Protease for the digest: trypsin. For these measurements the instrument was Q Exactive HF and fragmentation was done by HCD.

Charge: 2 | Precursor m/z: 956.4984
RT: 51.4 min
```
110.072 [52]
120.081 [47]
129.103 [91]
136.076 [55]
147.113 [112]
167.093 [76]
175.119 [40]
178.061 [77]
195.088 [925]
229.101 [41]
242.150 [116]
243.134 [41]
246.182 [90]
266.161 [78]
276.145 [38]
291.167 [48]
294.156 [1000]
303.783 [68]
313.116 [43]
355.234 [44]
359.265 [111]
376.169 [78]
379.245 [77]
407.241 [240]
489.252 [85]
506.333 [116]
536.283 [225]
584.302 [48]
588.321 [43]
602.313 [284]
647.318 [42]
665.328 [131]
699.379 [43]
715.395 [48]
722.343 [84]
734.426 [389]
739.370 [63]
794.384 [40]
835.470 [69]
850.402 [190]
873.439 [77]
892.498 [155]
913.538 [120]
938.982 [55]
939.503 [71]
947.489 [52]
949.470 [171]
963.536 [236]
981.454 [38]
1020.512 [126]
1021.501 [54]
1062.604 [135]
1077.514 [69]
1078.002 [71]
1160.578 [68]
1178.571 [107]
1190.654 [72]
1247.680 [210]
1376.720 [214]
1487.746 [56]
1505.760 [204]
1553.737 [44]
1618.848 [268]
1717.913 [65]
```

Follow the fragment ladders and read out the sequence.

The neutral mass calculated from the precursor m/z 956.4984 and charge 2+ is 1910.982 Da.

The y ladder begins at 19.018 (water plus a proton) and is read from the C-terminus:
y1 147.113: +128.095 = K
y2 246.182: +99.069 = V
y3 359.265: +113.083 = L/I
y4 506.333: +147.068 = F
y6 734.426: +228.093 = a gap that may be D + L/I, or E + V, or M + P, or N + N (this step gives no order)
y7 835.470: +101.044 = T
y8 892.498: +57.028 = G
y9 963.536: +71.038 = A
y10 1062.604: +99.068 = V
y11 1190.654: +128.050 = Q
y12 1247.680: +57.026 = G
y13 1376.720: +129.040 = E
y14 1505.760: +129.040 = E
y15 1618.848: +113.088 = L/I
y16 1717.913: +99.065 = V
What remains between the final y ion and the whole peptide (MH+)? 194.08 = a gap that may be G + H (this step gives no order)

b series, read from the N-terminus, starting from a proton (1.007):
b2 195.088: +194.081 = a gap that may be G + H (this step gives no order)
b3 294.156: +99.068 = V
b4 407.241: +113.085 = L/I
b5 536.283: +129.042 = E
b6 665.328: +129.045 = E
b7 722.343: +57.015 = G
b8 850.402: +128.059 = Q
b9 949.470: +99.068 = V
b10 1020.512: +71.042 = A
b11 1077.514: +57.002 = G
b12 1178.571: +101.057 = T
b(n) 1553.737: +375.166 = a gap, left open
From: last b ion; to: whole peptide (MH+ - H2O); difference: 340.24 = a gap, left open

That gives [gap 194.081]VLEEGQVAGT[gap 228.093]FLVK; these steps do not settle the rest. Each L may be isoleucine.

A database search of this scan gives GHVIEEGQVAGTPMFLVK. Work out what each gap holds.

The gap of 194.081 is GH, calculated 194.080.
The gap of 228.093 is PM, calculated 228.093.
Its calculated mass is 1910.992 Da, and the precursor gives 1910.982.

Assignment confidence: good
Peak identities: imm(H) = 110.072 | imm(F) = 120.081 | y1-H2O = 129.103 | y1 = 147.113 | a2 = 167.093 | b2 = 195.088 | internal PM = 229.101 | internal IE = 243.134 | y2 = 246.182 | a3 = 266.161 | b3-H2O = 276.145 | b3 = 294.156 | y3 = 359.265 | internal PMF = 376.169 | a4 = 379.245 | b4 = 407.241 | internal PMFL = 489.252 | y4 = 506.333 | b5 = 536.283 | internal PMFLV = 588.321 | b6-H2O = 647.318 | b6 = 665.328 | b7 = 722.343 | y6 = 734.426 | y7 = 835.470 | b8 = 850.402 | y8 = 892.498 | prec-H2O^2 = 947.489 | b9 = 949.470 | y9 = 963.536 | b10 = 1020.512 | y10 = 1062.604 | b11 = 1077.514 | b12-H2O = 1160.578 | b12 = 1178.571 | y11 = 1190.654 | y12 = 1247.680 | y13 = 1376.720 | y14-H2O = 1487.746 | y14 = 1505.760 | b15 = 1553.737 | y15 = 1618.848 | y16 = 1717.913